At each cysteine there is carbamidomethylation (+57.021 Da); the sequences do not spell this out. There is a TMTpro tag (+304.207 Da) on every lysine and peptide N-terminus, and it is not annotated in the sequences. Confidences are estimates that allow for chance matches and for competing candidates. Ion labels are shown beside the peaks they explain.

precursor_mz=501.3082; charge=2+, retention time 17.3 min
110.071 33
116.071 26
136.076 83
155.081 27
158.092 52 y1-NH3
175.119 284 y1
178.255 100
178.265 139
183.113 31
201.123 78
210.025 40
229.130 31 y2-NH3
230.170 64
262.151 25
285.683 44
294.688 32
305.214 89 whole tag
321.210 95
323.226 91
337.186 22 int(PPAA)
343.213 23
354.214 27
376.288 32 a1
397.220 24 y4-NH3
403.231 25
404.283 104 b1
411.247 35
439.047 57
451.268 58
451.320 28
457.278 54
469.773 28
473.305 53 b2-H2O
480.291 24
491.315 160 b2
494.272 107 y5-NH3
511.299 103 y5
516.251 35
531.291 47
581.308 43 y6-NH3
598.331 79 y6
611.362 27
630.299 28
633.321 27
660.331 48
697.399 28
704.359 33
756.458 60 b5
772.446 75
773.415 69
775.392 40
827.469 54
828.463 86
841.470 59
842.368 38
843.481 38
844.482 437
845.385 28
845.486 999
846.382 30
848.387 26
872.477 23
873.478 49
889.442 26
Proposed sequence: VSPPAAR
Reliability: 90%
Alternative assignments: none found
Calculated monoisotopic mass: 1000.5990 Da | Backbone bonds with an ion: 4 of 6 | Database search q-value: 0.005 | Protein match: Translocator protein (Tspo, P50637) | Position in protein: 129-135 | Protein's organism: Mus musculus | Precursor neutral mass: 1000.602 Da | Order not fixed by the main ion series: P3-A5

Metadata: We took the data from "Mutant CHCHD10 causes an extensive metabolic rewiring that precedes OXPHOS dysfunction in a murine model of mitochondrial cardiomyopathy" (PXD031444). Sample species: Mus musculus. Recorded for this sample: material: heart. The peptides result from digestion with trypsin. MS instrument: Orbitrap Fusion Lumos | fragmentation: HCD.